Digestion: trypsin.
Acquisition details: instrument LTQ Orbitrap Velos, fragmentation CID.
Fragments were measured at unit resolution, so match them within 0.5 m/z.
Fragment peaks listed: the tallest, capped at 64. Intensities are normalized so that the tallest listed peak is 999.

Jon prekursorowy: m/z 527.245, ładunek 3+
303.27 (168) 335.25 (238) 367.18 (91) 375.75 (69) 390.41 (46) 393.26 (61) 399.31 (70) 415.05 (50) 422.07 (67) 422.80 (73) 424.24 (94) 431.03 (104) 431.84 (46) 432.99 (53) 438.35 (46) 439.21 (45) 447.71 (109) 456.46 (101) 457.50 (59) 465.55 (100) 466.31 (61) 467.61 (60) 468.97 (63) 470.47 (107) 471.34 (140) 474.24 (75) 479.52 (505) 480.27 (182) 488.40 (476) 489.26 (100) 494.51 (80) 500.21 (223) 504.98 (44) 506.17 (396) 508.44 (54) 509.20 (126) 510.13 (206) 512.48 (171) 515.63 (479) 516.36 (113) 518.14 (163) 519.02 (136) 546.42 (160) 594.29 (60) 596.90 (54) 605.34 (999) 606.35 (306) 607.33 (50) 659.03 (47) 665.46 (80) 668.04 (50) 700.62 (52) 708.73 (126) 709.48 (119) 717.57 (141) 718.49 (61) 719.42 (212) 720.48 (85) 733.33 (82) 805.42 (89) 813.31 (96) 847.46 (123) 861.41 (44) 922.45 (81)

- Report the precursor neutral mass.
  It is 1578.713 Da, since (m/z − 1.00728) × 3 gives that value.

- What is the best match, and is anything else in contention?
  - YSHTPM[+15.9949]QNPDFVK 0.99

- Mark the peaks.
  393.26 y3
508.44 y4
605.34 y5
303.27 y5++
719.42 y6
847.46 y7
424.24 y7++
546.42 y9++
596.90 y10++
665.46 y11++
733.33 b6
367.18 b6++
861.41 b7
488.40 b8++
594.29 b10++
668.04 b11++
717.57 b12++
606.35 y5 isotope
720.48 y6 isotope

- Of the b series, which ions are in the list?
  b6, b7, b8, b10, b11 and b12.

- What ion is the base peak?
  Identity of m/z 605.34: y5 - the last 5 residues (PDFVK), charge 1+.